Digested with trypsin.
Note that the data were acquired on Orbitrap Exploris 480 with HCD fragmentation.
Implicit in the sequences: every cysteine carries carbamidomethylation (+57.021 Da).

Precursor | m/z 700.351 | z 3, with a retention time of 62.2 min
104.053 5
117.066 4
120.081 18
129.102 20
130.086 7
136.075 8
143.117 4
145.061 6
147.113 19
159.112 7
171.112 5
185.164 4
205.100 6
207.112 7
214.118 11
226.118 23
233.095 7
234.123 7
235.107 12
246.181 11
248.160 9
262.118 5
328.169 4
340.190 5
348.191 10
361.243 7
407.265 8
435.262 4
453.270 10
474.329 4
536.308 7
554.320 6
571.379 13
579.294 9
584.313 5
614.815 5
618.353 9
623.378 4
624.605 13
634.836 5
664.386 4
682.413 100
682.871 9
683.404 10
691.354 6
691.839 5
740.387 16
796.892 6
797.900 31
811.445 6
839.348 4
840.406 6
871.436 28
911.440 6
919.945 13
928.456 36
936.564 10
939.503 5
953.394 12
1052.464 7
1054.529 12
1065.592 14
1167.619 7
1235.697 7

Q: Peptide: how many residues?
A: Residue count: 19.

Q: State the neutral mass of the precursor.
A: It is 2098.031 Da, since (m/z − 1.00728) × 3 gives that value.

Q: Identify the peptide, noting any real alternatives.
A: GSVNFDDEGIEGQKTYIVK (0.99)

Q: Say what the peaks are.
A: 928.456 [y16(2+)] | 797.900 [y14(2+)] | 871.436 [y15(2+)] | 226.118 [b3-H2O] | 129.102 [y1-H2O] | 147.113 [y1] | 120.081 [imm. F] | 740.387 [y13(2+)] | 1065.592 [y9] | 919.945 [y16-NH3(2+)] | 246.181 [y2] | 618.353 [y11(2+)] | 682.871 [y12(2+)] | 136.075 [imm. Y] | 1235.697 [y11] | 130.086 [y1-NH3] | 145.061 [b2] | 117.066 [a2] | 623.378 [y5]
Likely co-fragmented peptide: MTIDQFNFAGKK [z=2] - 233.095 [b2] | 811.445 [y7] | 939.503 [y8] | 1054.529 [y9] | 1167.619 [y10]